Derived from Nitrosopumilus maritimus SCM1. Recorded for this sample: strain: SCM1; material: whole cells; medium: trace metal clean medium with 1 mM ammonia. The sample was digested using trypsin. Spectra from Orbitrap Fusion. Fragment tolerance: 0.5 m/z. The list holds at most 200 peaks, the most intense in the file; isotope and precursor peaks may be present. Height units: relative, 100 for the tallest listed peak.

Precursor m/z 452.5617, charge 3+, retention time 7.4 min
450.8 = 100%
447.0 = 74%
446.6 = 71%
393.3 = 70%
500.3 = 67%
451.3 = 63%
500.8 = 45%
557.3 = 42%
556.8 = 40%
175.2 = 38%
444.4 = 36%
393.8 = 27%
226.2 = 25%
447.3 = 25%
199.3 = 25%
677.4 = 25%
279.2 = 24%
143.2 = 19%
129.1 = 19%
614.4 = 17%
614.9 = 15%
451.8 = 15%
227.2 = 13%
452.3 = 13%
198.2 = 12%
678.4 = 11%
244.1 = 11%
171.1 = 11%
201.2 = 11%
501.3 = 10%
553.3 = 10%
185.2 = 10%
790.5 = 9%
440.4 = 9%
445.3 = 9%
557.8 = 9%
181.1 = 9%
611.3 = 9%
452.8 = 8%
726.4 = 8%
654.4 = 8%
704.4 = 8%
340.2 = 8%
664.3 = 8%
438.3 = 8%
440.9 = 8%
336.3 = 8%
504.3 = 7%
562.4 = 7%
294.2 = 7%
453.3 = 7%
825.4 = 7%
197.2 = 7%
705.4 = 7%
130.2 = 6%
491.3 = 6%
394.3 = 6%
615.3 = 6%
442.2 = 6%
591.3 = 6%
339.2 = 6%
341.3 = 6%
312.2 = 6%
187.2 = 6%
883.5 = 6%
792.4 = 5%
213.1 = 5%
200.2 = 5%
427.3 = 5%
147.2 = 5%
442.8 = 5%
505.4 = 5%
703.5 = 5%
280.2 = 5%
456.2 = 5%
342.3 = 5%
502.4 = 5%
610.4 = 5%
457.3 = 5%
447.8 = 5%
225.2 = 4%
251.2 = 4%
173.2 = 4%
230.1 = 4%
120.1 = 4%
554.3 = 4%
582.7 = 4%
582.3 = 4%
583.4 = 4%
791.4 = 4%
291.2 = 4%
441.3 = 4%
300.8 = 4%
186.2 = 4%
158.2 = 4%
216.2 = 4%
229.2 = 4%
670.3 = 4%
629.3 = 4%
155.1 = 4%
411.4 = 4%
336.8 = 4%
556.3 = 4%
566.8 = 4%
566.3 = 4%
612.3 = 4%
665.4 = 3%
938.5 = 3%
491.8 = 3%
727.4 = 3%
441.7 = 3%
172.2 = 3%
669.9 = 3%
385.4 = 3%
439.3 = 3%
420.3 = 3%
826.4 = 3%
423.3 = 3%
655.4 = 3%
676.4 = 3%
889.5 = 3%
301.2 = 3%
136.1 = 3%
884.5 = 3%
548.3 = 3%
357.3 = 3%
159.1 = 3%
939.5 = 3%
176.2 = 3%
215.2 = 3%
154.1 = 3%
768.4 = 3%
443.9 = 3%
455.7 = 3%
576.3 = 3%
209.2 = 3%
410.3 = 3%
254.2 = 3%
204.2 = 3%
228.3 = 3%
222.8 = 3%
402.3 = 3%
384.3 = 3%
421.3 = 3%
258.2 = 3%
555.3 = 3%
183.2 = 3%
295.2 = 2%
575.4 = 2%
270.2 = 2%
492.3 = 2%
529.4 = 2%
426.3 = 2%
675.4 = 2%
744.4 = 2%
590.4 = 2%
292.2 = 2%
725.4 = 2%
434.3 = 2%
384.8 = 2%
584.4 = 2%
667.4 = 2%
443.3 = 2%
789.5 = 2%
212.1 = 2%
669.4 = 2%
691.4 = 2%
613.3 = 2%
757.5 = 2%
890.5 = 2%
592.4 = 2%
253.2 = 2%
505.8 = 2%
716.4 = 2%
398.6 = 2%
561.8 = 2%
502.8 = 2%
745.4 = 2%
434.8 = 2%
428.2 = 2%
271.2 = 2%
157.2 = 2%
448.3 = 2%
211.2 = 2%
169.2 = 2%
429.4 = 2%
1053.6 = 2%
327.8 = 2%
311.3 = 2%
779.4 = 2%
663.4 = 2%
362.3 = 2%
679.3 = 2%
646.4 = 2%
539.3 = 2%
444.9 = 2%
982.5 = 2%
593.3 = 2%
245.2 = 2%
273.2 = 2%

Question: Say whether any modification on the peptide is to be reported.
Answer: None to report.

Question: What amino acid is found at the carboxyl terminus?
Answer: Arginine, i.e. R.

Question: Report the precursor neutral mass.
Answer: 1354.663 Da, the result of (m/z minus 1.00728) times 3.

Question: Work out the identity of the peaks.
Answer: 447.0 is p-H2O+++ | 393.3 is y7++ | 500.3 is y9++ | 556.8 is y10++ | 175.2 is y1 | 444.4 is y4 | 614.4 is y11++ | 244.1 is b2 | 553.3 is b5-H2O | 340.2 is b3-NH3 | 438.3 is b4-H2O | 336.3 is y6++ | 456.2 is b4 | 357.3 is b3

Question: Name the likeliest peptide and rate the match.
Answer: QDLVDNARPGDR
Reliability: very strong, 99%

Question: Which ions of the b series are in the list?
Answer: b2, b3 and b4.